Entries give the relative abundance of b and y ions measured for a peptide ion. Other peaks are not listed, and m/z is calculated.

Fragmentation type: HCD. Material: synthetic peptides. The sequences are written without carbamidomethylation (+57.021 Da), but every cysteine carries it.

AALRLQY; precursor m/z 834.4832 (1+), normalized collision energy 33
256.17 17 b3+
310.14 22 y2+
412.27 100 b4+
525.35 33 b5+
579.32 19 y4+
653.41 49 b6+

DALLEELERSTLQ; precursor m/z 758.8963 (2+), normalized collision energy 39
147.08 69 y1+
187.07 79 b2+
260.16 25 y2+
300.16 100 b3+
413.24 11 b4+
448.24 1 y4+
542.28 6 b5+
604.34 28 y5+
671.32 6 b6+
733.38 35 y6+
846.47 42 y7+
975.51 56 y8+
1069.55 9 b9+
1104.55 76 y9+
1217.64 38 y10+
1257.63 6 b11+
1330.72 2 y11+
1370.72 2 b12+

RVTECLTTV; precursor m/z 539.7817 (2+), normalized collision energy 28
118.09 17 y1+
219.13 81 y2+
256.18 3 b2+
320.18 8 y3+
323.65 13 b5++
357.22 3 b3+
380.19 6 b6++
430.72 33 b7++
486.27 20 b4+
593.30 2 y5+
646.30 49 b5+
759.38 84 b6+
823.39 2 y7+
860.43 100 b7+
961.48 27 b8+

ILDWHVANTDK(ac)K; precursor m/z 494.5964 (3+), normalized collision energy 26
147.11 3 y1+
227.18 13 b2+
317.22 18 y2+
333.17 1 b5++
342.20 1 b3+
432.25 2 y3+
477.75 27 y8++
533.29 3 y4+
570.79 29 y9++
628.31 100 y10++
647.34 8 y5+
665.34 2 b5+
684.85 98 y11++
718.37 25 y6+
817.44 17 y7+
954.50 5 y8+

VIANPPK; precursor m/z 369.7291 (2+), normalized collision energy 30
147.11 10 y1+
213.16 8 b2+
244.17 14 y2+
341.22 100 y3+
455.26 11 y4+
526.30 40 y5+
639.38 23 y6+

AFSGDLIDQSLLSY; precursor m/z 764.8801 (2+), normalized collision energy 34
182.08 81 y1+
219.11 18 b2+
269.11 100 y2+
306.14 5 b3+
382.20 6 y3+
478.19 10 b5+
591.28 17 b6+
704.36 12 b7+
819.39 5 b8+
947.45 4 b9+
1034.48 8 b10+
1147.56 3 b11+